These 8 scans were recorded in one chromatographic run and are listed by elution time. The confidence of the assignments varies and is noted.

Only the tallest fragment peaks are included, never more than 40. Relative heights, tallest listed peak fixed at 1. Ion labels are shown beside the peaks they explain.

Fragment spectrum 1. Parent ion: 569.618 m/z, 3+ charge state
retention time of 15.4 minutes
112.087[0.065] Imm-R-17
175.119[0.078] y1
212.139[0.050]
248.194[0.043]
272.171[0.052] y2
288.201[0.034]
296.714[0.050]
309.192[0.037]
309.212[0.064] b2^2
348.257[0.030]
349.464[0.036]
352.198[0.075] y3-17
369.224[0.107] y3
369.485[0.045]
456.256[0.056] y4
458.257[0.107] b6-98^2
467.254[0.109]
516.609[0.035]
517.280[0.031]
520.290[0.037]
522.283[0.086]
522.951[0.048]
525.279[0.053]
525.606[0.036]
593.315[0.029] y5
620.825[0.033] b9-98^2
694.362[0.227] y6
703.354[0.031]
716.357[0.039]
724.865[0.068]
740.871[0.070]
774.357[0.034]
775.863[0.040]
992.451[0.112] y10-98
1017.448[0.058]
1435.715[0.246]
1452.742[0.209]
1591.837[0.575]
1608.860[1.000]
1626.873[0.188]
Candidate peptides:
- [TMTpro]-RRS[Phospho]GGDTHSPPR	confident, 99%
Theoretical neutral mass: 1705.8334 Da
Neutral mass: 1705.832 Da

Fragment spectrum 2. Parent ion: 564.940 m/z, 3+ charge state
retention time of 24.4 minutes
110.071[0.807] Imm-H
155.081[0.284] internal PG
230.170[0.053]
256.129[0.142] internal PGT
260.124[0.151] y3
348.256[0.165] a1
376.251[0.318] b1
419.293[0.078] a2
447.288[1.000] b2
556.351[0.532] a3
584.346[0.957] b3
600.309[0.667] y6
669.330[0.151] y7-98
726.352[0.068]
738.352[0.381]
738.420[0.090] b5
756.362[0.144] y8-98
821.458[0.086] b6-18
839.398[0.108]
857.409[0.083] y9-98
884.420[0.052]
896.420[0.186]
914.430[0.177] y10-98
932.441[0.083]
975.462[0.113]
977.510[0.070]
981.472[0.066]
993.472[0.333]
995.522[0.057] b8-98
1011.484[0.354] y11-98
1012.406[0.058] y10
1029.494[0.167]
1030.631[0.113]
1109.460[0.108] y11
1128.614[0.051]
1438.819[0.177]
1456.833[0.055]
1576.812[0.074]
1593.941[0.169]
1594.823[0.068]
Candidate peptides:
- [TMTpro]-AAHPGTSS[Phospho]PSRPGS	fairly confident, 95%
Theoretical neutral mass: 1691.7953 Da
Neutral mass: 1691.798 Da

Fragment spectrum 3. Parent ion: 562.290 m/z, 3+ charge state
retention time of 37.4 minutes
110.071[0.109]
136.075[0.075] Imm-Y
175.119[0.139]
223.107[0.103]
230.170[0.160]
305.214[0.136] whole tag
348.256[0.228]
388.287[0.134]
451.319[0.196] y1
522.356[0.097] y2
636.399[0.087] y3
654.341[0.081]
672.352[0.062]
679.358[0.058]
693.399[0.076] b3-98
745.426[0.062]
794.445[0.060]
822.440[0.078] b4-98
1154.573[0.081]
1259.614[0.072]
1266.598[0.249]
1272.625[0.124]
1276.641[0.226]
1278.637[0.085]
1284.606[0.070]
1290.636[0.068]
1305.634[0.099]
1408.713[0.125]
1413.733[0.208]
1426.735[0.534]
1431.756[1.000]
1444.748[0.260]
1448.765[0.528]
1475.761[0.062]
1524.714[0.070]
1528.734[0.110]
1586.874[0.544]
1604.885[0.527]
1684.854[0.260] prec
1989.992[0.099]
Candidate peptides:
- [TMTpro]-YRS[Phospho]EENAK[TMTpro]	fairly confident, 90%
Theoretical neutral mass: 1683.8478 Da
Neutral mass: 1683.848 Da

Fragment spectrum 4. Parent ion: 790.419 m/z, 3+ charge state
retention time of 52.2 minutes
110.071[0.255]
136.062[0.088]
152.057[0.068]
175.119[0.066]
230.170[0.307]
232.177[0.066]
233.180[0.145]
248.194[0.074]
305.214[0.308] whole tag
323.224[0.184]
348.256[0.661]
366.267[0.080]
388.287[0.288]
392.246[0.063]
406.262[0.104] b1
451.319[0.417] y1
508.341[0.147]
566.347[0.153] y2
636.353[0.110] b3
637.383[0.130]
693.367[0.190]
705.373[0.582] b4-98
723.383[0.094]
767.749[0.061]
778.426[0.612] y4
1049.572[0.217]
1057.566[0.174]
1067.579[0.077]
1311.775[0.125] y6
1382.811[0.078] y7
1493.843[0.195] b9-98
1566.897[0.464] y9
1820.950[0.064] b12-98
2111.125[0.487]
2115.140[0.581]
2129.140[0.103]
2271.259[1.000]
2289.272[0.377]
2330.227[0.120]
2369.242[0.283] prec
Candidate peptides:
- [TMTpro]-TTES[Phospho]PSATK[TMTpro]PDDK[TMTpro]	leaning, 65%
- [TMTpro]-TTESPS[Phospho]ATK[TMTpro]PDDK[TMTpro]	doubtful, 30%
Neutral mass: 2368.235 Da

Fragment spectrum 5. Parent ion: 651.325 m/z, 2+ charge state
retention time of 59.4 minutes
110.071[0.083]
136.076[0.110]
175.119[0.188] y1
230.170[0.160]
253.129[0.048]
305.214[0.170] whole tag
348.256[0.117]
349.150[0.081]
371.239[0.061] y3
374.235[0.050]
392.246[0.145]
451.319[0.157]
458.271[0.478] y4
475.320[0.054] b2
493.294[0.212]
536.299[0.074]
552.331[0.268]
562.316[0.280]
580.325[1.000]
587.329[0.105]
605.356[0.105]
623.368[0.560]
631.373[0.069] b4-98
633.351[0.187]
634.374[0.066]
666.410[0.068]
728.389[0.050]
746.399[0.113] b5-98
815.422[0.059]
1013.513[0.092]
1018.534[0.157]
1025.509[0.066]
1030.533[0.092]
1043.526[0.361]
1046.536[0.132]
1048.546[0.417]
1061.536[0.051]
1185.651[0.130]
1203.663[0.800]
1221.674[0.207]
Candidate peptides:
- [TMTpro]-GLS[Phospho]SDSPVR	tentative, 45%
- [TMTpro]-GLSS[Phospho]DSPVR	tentative, 45%
Neutral mass: 1300.635 Da

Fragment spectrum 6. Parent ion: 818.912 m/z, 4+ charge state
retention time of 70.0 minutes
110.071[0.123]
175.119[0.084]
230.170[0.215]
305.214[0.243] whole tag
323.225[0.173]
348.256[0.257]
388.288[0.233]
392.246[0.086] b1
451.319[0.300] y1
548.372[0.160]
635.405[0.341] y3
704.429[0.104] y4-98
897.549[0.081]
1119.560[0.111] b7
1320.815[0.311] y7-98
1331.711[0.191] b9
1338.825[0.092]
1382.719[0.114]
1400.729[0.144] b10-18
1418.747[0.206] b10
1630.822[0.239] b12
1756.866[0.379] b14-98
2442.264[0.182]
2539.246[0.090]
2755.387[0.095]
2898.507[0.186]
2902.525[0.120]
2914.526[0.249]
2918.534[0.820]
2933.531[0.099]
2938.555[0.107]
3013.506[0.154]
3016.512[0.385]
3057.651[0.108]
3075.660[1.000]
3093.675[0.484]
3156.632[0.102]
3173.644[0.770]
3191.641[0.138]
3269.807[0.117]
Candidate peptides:
- [TMTpro]-SPDRTEEVLSPDGS[Phospho]PSK[TMTpro]S[Phospho]PSK[TMTpro]	leaning, 75%
- [TMTpro]-SPDRTEEVLSPDGS[Phospho]PS[Phospho]K[TMTpro]SPSK[TMTpro]	doubtful, 10%
Neutral mass: 3271.619 Da

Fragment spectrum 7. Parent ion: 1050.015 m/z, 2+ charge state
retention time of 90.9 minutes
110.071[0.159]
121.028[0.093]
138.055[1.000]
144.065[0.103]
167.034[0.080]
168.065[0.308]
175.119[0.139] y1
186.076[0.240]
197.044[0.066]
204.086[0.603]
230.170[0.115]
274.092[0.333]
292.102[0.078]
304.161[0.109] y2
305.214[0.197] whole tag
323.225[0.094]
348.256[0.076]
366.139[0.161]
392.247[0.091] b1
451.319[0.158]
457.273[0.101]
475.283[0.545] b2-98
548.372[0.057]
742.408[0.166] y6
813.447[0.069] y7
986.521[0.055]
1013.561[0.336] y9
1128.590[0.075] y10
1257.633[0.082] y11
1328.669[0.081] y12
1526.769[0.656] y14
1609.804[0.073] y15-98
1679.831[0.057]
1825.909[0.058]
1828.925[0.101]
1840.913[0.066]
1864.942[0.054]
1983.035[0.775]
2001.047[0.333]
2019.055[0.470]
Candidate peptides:
- [TMTpro]-ST[Phospho]PTAEDVTAPLVEER	confident, 98%
Theoretical neutral mass: 2098.0156 Da
Neutral mass: 2098.015 Da

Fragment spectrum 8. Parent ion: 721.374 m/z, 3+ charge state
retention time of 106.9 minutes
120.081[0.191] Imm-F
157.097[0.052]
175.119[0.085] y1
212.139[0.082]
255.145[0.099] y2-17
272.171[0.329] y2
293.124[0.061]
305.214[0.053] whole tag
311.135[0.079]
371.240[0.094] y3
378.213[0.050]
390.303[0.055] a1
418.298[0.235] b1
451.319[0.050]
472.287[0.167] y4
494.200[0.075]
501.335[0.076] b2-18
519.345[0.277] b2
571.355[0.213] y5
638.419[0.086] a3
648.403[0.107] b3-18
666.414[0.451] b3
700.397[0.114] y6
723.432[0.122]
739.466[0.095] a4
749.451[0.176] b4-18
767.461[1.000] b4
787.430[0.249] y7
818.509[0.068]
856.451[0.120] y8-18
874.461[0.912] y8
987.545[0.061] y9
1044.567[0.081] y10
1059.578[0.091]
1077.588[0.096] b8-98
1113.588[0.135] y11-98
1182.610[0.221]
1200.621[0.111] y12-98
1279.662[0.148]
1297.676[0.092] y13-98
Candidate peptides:
- [TMTpro]-ITFTPSS[Phospho]GISSEVTVPR	leaning, 80%
- [TMTpro]-ITFTPS[Phospho]SGISSEVTVPR	doubtful, 15%
Neutral mass: 2161.100 Da

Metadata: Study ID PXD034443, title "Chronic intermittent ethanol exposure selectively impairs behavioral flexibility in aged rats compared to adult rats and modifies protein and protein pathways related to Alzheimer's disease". The sample was sourced from Rattus norvegicus. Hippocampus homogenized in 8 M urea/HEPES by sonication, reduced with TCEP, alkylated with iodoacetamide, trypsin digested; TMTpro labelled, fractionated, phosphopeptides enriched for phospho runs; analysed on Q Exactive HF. Conditions of this sample: material: hippocampus; time: aged (70 weeks old at start); extract: phosphopeptide enrichment; tmt mix: ethanol gavage and water gavage rats; fraction: 5. Proteolytic enzyme: trypsin. Mass spectrometer used: Q Exactive HF.